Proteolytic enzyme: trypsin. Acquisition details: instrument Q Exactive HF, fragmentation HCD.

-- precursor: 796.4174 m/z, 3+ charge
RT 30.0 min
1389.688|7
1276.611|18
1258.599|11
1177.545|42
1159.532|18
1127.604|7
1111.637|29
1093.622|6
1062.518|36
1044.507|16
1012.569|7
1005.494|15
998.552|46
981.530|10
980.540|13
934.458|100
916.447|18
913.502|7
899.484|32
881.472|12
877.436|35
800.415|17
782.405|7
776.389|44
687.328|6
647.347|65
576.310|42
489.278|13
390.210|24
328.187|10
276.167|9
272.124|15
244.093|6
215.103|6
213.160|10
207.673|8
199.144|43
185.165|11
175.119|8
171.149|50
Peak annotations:
| m/z | ion |
|---|---|
| 171.149 | a2 |
| 175.119 | y1 |
| 185.165 | internal VI-CO |
| 199.144 | b2 |
| 213.160 | internal VI |
| 215.103 | internal VD |
| 244.093 | internal EN |
| 272.124 | internal VDG |
| 276.167 | y2 |
| 328.187 | internal VID |
| 390.210 | y3 |
| 489.278 | y4 |
| 576.310 | y5 |
| 647.347 | y6 |
| 776.389 | y7 |
| 877.436 | y8 |
| 881.472 | b8-H2O |
| 899.484 | b8 |
| 916.447 | y9-H2O |
| 934.458 | y9 |
| 980.540 | b9-H2O |
| 981.530 | b9-NH3 |
| 998.552 | b9 |
| 1005.494 | y10 |
| 1044.507 | y11-H2O |
| 1062.518 | y11 |
| 1093.622 | b10-H2O |
| 1111.637 | b10 |
| 1159.532 | y12-H2O |
| 1177.545 | y12 |
| 1258.599 | y13-H2O |
| 1276.611 | y13 |
| 1389.688 | y14 |
Top hit: VVIDKENTVIVDGAGTEASVNTR
Est. probability: 0.99
Other contenders: -
Mods: none | Molecular formula: C100H171N29O38 | Monoisotopic mass: 2386.2340 Da | Explained intensity: 93% | Cleavages seen: 16 of 22 | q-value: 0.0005 | Neutral mass: 2386.230 Da